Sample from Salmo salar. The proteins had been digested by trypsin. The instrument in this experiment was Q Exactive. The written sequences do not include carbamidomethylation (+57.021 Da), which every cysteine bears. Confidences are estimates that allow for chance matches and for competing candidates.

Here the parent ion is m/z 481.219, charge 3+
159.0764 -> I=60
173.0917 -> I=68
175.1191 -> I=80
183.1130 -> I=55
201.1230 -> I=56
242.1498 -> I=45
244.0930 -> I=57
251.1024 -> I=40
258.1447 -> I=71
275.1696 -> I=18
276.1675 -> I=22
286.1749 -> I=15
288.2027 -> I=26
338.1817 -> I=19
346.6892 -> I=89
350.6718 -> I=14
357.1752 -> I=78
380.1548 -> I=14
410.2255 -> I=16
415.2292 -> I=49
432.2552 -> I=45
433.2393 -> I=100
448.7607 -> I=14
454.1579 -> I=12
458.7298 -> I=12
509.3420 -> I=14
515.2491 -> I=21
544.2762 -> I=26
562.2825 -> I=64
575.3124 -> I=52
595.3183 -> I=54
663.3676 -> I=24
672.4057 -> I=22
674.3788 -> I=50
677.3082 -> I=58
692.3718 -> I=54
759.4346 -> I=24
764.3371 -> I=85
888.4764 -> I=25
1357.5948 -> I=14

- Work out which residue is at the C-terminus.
  Lysine, written K.

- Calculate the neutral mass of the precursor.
  Taking the proton mass 1.00728 off the m/z and then multiplying by 3 gives 1440.635 Da.

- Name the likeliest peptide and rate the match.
  SAIQDYSDEGTQK (99%)

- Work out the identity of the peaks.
  159.0764,b2
258.1447,y2-NH3
275.1696,y2
357.1752,internal-IQD
415.2292,y4-H2O
433.2393,y4
515.2491,b5
544.2762,y5-H2O
562.2825,y5
677.3082,y6
764.3371,y7

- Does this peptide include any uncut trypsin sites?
  None present.

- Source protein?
  Apolipoprotein B-100 (LOC106571178, A0A1S3M854), residues 2433 to 2445.